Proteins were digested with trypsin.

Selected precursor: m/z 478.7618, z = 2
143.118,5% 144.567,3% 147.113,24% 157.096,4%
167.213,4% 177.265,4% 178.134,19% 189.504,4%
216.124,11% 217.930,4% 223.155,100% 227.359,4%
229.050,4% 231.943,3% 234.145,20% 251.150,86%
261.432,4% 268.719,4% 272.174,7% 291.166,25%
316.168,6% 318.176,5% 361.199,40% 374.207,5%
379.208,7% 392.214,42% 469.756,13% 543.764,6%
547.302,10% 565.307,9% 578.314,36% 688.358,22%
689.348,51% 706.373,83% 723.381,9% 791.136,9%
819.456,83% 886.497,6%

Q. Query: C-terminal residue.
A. K (lysine).

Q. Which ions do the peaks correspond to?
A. 147.11 = y1; 223.16 = a2; 234.15 = y2; 251.15 = b2; 291.17 = y3; 361.20 = b3-H2O; 374.21 = y4-H2O; 379.21 = b3; 392.21 = y4; 469.76 = parent-H2O^2; 547.30 = b5-H2O; 565.31 = b5; 578.31 = y6; 688.36 = y7-H2O; 689.35 = y7-NH3; 706.37 = y7; 723.38 = b7; 819.46 = y8

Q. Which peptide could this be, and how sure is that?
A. HLQSVTGSK (0.99)

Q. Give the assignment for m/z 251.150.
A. m/z 251.150, ion b2, the first 2 residues (HL), charge 1+.